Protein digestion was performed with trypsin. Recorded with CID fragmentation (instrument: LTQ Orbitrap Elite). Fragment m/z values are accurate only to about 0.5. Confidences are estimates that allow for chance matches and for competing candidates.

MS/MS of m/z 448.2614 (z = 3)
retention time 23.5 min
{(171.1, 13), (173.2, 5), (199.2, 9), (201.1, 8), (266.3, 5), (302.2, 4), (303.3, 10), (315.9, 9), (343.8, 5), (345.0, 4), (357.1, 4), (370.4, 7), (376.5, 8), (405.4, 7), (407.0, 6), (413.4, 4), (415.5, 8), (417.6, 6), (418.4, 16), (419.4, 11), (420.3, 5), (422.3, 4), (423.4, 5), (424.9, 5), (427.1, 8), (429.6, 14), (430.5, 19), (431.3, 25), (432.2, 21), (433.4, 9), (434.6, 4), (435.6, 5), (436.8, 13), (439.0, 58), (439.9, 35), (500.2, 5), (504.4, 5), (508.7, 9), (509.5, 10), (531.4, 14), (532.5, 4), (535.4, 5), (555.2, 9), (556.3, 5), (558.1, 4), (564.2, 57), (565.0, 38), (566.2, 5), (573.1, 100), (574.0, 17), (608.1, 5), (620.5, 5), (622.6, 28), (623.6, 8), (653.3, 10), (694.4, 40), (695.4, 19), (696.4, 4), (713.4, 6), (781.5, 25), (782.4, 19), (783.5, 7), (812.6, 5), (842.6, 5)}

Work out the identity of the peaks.
a(2): 171.1
b(2): 199.2
y(2): 303.3
y(5)^2: 315.9
b(7)^2: 407.0
y(10)^3: 415.5
y(3): 418.4
y(8)^2: 508.7
y(4): 531.4
y(4) M+1: 532.5
y(9)^2: 573.1
y(10)^2: 622.6
b(6): 713.4
b(7): 812.6

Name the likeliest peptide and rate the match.
VVQKEEVLDRK, very high, 99%

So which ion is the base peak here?
The signal at m/z 573.1 corresponds to y(9)^2, namely the last 9 residues (QKEEVLDRK), charge 2+.